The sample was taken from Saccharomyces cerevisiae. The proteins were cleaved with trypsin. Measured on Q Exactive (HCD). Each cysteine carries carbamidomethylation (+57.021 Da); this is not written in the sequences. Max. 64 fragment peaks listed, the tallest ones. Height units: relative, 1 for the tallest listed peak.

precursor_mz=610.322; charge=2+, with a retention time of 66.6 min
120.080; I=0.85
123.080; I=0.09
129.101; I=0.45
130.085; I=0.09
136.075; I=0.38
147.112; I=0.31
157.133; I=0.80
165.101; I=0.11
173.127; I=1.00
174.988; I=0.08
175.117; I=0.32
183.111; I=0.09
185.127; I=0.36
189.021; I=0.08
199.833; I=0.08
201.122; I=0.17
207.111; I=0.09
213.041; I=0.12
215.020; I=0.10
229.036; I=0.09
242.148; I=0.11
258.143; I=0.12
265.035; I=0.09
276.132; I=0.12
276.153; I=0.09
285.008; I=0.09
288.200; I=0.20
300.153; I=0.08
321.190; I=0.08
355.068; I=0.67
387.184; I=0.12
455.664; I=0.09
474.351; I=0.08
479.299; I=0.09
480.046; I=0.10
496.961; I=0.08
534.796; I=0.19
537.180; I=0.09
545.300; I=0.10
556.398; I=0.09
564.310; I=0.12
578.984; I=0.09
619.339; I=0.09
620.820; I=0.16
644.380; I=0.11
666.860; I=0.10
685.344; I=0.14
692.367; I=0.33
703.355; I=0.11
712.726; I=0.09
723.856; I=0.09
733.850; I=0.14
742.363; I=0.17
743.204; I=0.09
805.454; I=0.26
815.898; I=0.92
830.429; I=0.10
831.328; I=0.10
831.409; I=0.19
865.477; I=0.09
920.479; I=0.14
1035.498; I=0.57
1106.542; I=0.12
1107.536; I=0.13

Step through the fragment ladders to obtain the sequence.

Since the precursor at m/z 610.322 has charge 2+, its neutral mass is 1218.629 Da.

With water plus a proton (19.018) as the starting point, the y ladder from the C-terminus reads:
y1 175.117: +156.099 = R
y2 288.200: +113.083 = L/I
y4 564.310: +276.110 = a gap that fits E + F (order open)
y5 692.367: +128.057 = Q
y6 805.454: +113.087 = L/I
y7 920.479: +115.025 = D
y8 1035.498: +115.019 = D
y9 1106.542: +71.044 = A
What is left from the last y ion to MH+: 113.09 = L/I

Series: b; read from: N-terminus; start: a proton (1.007):
b2 185.127: +184.120 = a gap that fits A + L/I (order open)
b3 300.153: +115.026 = D

Combined: LADDLQ<276.110>LR. These steps give only the mass of each gap. L = Leu or Ile.

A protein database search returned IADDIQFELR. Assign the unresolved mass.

FE accounts for the 276.110 gap (calc. 276.111).
Peptide mass: 1218.624 Da (calculated).

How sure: high
Fragment annotation:
120.080: imm(F)
157.133: a2
175.117: y1
185.127: b2
288.200: y2
300.153: b3
564.310: y4
692.367: y5
805.454: y6
920.479: y7
1035.498: y8
1106.542: y9
1107.536: y9 isotope